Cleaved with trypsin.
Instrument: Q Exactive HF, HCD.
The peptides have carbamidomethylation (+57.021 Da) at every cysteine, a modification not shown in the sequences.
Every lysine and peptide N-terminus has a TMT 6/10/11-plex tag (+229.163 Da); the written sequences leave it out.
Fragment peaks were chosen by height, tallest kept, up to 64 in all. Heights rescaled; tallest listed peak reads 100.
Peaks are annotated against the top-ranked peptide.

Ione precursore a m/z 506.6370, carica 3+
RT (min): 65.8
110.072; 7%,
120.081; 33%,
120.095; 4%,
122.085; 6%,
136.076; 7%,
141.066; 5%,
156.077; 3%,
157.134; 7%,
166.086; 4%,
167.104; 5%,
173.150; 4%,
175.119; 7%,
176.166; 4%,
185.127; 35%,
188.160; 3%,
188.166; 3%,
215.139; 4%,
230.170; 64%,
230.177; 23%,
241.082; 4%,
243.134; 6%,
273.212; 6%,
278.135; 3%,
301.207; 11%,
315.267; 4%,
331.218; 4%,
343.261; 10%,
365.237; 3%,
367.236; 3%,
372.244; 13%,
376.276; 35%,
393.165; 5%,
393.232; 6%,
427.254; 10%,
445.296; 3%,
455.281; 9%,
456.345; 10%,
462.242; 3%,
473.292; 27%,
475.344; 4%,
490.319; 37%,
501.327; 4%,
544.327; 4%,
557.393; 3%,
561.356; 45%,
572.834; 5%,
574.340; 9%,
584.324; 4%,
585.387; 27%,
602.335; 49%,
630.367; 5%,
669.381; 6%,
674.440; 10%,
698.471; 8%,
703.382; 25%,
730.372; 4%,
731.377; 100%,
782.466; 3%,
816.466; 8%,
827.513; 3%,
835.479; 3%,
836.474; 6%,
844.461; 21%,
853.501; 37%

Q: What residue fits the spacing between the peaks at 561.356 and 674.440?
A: A gap of 113.084 fits leucine or isoleucine (L/I), residue mass 113.084.

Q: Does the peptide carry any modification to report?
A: No modifications to list.

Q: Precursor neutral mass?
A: 1516.889 Da, from (m/z − 1.00728) × 3.

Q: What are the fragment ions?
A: LA-28 internal (157.134) | LA internal (185.127) | EL-28 internal (215.139) | cleaved tag (230.170) | EL internal (243.134) | a1 (273.212) | b1 (301.207) | b2 (372.244) | y1 (376.276) | ELLA internal (427.254) | a3 (445.296) | b3-18 (455.281) | b3 (473.292) | y2 (490.319) | y3-17 (544.327) | y3 (561.356) | a4 (574.340) | b4-18 (584.324) | b4 (602.335) | y4 (674.440) | a5 (703.382) | b5 (731.377) | a6 (816.466) | b6 (844.461)

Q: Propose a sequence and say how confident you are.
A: AATEELLANK
Probability correct: 0.99
Lower-ranked matches: none in contention

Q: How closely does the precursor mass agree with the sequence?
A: The error is +1.7 ppm, given a calculated m/z of 506.6362.

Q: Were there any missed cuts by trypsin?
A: No missed sites.

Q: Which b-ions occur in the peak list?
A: b1, b2, b3, b4, b5 and b6.